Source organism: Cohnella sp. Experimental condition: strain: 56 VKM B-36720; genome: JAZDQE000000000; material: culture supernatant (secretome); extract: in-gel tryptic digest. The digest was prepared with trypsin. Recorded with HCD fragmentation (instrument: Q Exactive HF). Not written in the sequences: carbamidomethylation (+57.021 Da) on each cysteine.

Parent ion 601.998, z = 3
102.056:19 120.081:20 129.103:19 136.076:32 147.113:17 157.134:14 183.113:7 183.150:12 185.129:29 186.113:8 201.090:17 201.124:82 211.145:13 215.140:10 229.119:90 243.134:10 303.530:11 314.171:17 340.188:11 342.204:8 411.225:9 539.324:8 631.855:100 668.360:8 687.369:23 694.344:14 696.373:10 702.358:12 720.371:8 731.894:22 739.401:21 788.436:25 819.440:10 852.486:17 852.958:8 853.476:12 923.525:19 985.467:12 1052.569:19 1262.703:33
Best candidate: VEIAEPLEALAETYKK
How sure: 99%
Molecular formula: C82H134N18O27 | Monoisotopic mass: 1802.9666 Da | Protein: ABC transporter substrate-binding protein (KB449_10490, A0ABT6TEX3) | Neutral mass: 1802.972 Da | Stretches of unproven order: P6-L7, T13-K15
Ion assignments: [(102.056, "imm. E"), (129.103, "y1-H2O"), (136.076, "imm. Y"), (147.113, "y1"), (157.134, "internal IA-CO"), (183.150, "internal PL-CO"), (185.129, "internal IA"), (201.090, "internal AE"), (201.124, "a2"), (211.145, "internal PL"), (215.140, "internal EI-CO"), (229.119, "b2"), (243.134, "internal EI"), (314.171, "internal EIA"), (340.188, "internal EPL"), (342.204, "b3"), (411.225, "internal IAEP"), (539.324, "y4"), (631.855, "y11^2+"), (668.360, "y5"), (687.369, "y12-H2O^2+"), (696.373, "y12^2+"), (731.894, "y13^2+"), (739.401, "y6"), (788.436, "y14^2+"), (852.486, "y7"), (852.958, "y15^2+"), (923.525, "y8"), (1052.569, "y9"), (1262.703, "y11")]